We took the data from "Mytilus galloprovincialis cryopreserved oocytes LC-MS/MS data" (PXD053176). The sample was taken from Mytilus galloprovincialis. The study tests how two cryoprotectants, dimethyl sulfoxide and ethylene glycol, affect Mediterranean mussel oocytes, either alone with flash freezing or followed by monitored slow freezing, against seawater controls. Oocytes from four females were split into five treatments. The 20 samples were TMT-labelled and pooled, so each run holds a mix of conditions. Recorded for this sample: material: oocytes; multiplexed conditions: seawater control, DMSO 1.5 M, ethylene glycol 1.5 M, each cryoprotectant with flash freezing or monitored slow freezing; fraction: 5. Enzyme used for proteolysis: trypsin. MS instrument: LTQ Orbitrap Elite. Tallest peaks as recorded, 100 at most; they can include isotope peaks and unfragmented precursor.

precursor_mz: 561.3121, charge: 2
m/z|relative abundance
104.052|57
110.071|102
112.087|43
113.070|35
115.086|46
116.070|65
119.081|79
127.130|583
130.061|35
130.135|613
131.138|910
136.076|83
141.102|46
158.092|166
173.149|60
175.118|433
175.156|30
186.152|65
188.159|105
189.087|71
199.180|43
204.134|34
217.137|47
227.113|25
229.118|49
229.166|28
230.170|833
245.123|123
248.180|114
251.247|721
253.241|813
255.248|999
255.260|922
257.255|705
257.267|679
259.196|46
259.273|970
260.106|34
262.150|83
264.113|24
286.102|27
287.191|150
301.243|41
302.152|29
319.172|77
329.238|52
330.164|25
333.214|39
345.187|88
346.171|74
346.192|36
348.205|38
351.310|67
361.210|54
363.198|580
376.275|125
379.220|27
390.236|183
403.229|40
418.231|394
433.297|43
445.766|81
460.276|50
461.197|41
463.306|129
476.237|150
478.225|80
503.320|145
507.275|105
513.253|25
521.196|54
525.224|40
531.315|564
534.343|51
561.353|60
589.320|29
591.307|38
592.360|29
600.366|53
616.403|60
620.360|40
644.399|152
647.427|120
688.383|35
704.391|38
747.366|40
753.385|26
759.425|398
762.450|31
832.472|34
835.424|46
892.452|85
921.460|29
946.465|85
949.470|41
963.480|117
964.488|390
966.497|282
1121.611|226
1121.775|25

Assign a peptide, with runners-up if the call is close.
{"[TMT6plex]-GMLIDTSR": "confident"}

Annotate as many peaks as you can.
175.12: y1; 262.15: y2; 363.20: y3; 478.23: y4; 591.31: y5; 704.39: y6; 835.42: y7; 287.19: b1; 418.23: b2; 531.32: b3; 644.40: b4; 759.43: b5; 158.09: y1-NH3; 245.12: y2-NH3; 345.19: y3-H2O; 346.17: y3-NH3; 461.20: y4-NH3; 259.20: a1; 390.24: a2; 503.32: a3; 616.40: a4; 1121.61: precursor; 330.16: int. IDT; 104.05: M immonium; 112.09: R-NH3 immonium; 230.17: cleaved tag; 127.13: reporter ion; 130.14: reporter ion; 131.14: reporter ion; 346.19: y3-H2O isotope